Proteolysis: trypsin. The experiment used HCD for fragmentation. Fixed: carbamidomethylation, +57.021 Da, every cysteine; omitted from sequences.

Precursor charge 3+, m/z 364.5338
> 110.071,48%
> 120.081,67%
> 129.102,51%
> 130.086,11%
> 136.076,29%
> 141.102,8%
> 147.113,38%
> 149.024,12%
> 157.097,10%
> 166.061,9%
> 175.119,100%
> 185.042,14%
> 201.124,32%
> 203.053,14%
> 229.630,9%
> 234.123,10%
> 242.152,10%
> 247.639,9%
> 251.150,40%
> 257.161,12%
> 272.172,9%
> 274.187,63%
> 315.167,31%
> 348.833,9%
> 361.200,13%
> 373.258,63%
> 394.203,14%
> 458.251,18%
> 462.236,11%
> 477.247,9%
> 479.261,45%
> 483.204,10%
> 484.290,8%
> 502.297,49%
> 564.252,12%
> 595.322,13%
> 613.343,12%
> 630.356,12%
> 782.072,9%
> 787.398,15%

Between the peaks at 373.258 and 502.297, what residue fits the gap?
The observed gap, 129.039, agrees with the residue mass of glutamate (E), 129.043.

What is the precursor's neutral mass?
Result 1090.580 Da; calc: (m/z − 1.00728) × 3.

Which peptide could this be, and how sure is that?
KGEFQEVVR, confident

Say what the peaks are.
175.12 = y1, 274.19 = y2, 373.26 = y3, 502.30 = y4, 630.36 = y5, 315.17 = b3, 462.24 = b4, 257.16 = y2-NH3, 484.29 = y4-H2O, 120.08 = immonium F

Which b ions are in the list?
b3 and b4.

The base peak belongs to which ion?
For m/z 175.119, the assignment is y1: the last residue (R), charge 1+.